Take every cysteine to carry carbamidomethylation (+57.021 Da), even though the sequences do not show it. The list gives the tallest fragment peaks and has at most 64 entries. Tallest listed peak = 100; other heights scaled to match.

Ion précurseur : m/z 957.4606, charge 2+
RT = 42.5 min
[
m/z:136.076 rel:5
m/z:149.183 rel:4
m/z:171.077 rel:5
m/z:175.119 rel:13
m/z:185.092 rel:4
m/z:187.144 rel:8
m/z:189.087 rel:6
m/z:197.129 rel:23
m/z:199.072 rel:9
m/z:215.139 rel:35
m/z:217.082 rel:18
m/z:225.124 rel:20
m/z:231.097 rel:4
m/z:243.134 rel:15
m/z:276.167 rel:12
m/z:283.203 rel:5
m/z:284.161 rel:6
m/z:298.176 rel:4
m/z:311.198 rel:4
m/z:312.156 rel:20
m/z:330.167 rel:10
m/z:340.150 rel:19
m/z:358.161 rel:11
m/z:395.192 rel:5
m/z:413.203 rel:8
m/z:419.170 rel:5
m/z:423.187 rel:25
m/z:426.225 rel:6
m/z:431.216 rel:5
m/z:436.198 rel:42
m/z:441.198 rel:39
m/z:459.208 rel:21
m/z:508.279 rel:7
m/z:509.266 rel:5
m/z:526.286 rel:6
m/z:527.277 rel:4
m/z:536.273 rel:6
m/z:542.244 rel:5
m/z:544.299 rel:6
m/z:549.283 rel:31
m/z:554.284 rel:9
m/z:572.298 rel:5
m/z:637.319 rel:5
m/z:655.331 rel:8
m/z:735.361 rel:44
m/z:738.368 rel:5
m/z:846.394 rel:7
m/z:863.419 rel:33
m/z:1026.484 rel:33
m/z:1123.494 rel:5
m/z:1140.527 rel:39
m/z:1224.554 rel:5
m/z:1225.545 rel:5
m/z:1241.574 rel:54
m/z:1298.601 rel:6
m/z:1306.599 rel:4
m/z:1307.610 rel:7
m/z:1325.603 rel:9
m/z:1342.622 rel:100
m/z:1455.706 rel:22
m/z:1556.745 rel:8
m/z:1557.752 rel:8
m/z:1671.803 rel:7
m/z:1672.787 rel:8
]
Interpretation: ELDTLTTNYQWLCTR
Certainty: 99%
Other contenders: n/a
PTMs: only the fixed ones | Formula: C83H128N22O28S | Explained intensity: 77% | Backbone bonds with an ion: 13 of 14 | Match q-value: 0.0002 | Measured neutral mass: 1912.907 Da | Residues the ladder does not order: E1-L2
Identified fragments: 175.119: y1, 276.167: y2, 436.198: y3, 549.283: y4, 735.361: y5, 863.419: y6, 1026.484: y7, 1140.527: y8, 1241.574: y9, 1342.622: y10, 1455.706: y11, 1556.745: y12, 243.134: b2, 358.161: b3, 459.208: b4, 572.298: b5, 419.170: y3-17, 846.394: y6-17, 1123.494: y8-17, 1224.554: y9-17, 1325.603: y10-17, 225.124: b2-18, 340.150: b3-18, 441.198: b4-18, 554.284: b5-18, 655.331: b6-18, 215.139: a2, 330.167: a3, 431.216: a4, 544.299: a5, 189.087: internal-DT-28, 199.072: internal-DT-18, 217.082: internal-DT, 136.076: Y immonium, 1557.752: y12 isotope

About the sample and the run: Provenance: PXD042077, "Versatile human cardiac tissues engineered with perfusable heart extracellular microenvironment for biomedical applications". The sample originates from Sus scrofa domesticus. The sample: material: decellularized heart extracellular matrix hydrogel. The protein sample was treated with trypsin for digestion. Setup: Q Exactive HF, HCD.